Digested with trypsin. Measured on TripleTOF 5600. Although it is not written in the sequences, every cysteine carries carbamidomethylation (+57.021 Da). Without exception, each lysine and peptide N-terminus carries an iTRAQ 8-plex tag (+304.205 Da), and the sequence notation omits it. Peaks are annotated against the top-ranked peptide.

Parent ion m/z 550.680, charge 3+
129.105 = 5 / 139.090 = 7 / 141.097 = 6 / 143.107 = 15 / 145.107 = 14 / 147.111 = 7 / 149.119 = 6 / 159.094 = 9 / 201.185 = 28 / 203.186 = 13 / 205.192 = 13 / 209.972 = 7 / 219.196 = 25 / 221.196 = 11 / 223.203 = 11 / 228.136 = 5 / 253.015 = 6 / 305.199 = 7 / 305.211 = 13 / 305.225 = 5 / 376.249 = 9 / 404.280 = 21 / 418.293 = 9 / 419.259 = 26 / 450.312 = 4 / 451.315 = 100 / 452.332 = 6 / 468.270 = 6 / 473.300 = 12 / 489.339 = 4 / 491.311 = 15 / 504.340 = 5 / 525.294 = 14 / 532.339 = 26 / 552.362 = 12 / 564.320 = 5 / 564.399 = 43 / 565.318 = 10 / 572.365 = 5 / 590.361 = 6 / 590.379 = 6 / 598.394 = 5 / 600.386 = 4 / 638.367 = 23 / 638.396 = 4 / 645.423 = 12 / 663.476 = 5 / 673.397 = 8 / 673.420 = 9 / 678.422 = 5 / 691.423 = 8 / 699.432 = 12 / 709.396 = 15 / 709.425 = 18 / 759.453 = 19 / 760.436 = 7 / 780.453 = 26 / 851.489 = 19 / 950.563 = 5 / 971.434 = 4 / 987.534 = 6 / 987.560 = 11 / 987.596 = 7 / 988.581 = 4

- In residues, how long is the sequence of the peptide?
  9 residues in total.

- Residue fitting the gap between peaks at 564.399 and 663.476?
  The distance between the peaks is 99.077, which fits the residue mass of valine (V), 99.068.

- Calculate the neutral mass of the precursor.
  1649.018 Da, the result of (m/z minus 1.00728) times 3.

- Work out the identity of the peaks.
  451.315 is y1, 564.399 is y2, 663.476 is y3, 419.259 is b1, 532.339 is b2, 645.423 is b3, 759.453 is b4, 987.560 is b6, 987.596 is y6-H2O, 988.581 is y6-NH3, 504.340 is a2, 305.211 is intact tag

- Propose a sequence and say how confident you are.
    NLLNLDVIK	high